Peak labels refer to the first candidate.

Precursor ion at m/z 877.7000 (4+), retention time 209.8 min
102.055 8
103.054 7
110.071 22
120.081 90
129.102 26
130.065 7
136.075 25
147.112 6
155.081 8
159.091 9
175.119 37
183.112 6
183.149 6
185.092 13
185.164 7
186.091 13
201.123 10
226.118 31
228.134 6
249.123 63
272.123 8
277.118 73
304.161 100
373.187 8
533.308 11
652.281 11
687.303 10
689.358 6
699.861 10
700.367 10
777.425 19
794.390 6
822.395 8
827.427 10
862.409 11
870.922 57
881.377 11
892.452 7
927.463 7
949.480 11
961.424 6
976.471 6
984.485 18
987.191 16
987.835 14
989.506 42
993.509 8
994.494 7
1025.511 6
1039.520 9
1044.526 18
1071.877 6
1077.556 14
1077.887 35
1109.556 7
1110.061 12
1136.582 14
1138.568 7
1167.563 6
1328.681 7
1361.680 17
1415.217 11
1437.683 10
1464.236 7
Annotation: 175.119: y1 | 304.161: y2 | 687.303: y6 | 822.395: y15++ | 870.922: y16++ | 927.463: y17++ | 984.485: y18++ | 1109.556: y20++ | 949.480: y25+++ | 1044.526: y28+++ | 1077.556: y29+++ | 277.118: b2 | 827.427: b14++ | 862.409: y16-NH3++ | 1415.217: y25-NH3++ | 249.123: a2 | 155.081: internal PG | 228.134: internal IN | 272.123: internal VGD | 102.055: imm E | 110.071: imm H | 120.081: imm F | 1077.887: y29+++ 13C | 1110.061: y20++ 13C
Best candidate: FEVGDIMLIRDHINLPGFSGQNPLRGPNDER at M+1 (0.90)
Monoisotopic mass: 3505.7525 Da | Cleavages seen: 11 of 30 | Source protein: Purine nucleoside phosphorylase (PNP, P00491) | Protein positions: 124-154 | Species: Homo sapiens

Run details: The sample is from Homo sapiens. The sample: material: primary fibroblasts; treatment: interleukin 1-beta; extract: cytoplasmic fraction; method: Q Exactive, data-dependent, label-free. The proteins were cleaved with trypsin. For these spectra the fragmentation method was HCD.